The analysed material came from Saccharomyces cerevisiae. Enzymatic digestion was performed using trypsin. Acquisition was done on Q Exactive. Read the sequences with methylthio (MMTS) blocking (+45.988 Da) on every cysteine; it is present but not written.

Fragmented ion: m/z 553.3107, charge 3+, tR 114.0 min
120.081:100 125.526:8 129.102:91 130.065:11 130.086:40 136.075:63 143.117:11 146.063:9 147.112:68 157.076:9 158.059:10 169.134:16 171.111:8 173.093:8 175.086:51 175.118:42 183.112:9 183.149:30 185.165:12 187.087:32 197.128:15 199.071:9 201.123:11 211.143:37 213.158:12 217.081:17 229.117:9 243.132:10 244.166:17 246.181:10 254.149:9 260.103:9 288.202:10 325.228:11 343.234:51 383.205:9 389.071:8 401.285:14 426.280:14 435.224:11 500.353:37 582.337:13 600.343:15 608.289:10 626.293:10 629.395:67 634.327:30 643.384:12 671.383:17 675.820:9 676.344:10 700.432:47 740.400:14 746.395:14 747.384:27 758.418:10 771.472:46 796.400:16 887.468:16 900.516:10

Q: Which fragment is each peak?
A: 175.118: y1 | 288.202: y2 | 401.285: y3 | 426.280: b4 | 435.224: b9-H2O²⁺ | 500.353: y4 | 582.337: b6-H2O | 600.343: b6 | 629.395: y5 | 643.384: a7 | 671.383: b7 | 700.432: y6 | 740.400: b8-H2O | 758.418: b8 | 771.472: y7 | 900.516: y8

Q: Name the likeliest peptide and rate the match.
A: RAVVSSASEAAEVLLR
Confidence in the match: 0.99
Runners-up: none in contention